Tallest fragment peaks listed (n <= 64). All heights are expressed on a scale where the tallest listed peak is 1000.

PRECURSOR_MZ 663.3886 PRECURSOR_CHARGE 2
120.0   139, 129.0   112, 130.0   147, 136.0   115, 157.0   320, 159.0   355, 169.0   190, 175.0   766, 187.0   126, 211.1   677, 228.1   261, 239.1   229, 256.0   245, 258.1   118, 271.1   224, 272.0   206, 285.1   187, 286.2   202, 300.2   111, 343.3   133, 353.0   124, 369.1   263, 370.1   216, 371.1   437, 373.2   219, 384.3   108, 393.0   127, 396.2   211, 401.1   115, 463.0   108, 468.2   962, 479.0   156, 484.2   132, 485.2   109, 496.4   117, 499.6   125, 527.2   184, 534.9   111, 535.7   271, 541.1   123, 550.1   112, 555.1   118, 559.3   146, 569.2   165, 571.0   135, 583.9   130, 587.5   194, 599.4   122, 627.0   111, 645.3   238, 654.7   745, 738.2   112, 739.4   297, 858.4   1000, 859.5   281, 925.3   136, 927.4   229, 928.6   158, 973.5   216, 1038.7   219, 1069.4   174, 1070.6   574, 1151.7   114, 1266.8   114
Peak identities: {"a1": 129.0, "y1-H2O": 157.0, "immonium W": 159.0, "y1": 175.0, "a2": 228.1, "b2-NH3": 239.1, "b2": 256.0, "y2-NH3": 271.1, "b3": 353.0, "y3": 401.1, "b4": 468.2, "b5": 555.1, "y4": 587.5, "precursor-H2O++": 654.7, "b7": 739.4, "y7": 858.4, "y7 13C": 859.5, "b8": 925.3, "y8": 973.5, "b9": 1038.7, "y9": 1070.6, "b10": 1151.7}
First choice: RVPN[Deamidated]SALWLLR
Estimated confidence: 98%
Other possibilities: none found
Calculated monoisotopic mass: 1324.7616 Da
Precursor error: +0.8 ppm
Order not shown by the fragments: R1-V2, A6-L7

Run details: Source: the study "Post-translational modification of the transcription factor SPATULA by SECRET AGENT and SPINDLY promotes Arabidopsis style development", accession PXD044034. Species sampled: Arabidopsis thaliana. Recorded for this sample: material: inflorescence. Proteolysis was carried out with trypsin. Instrument used: Orbitrap Fusion. Fragmentation used: HCD. Fragment masses are of low resolution, good to about 0.5 m/z.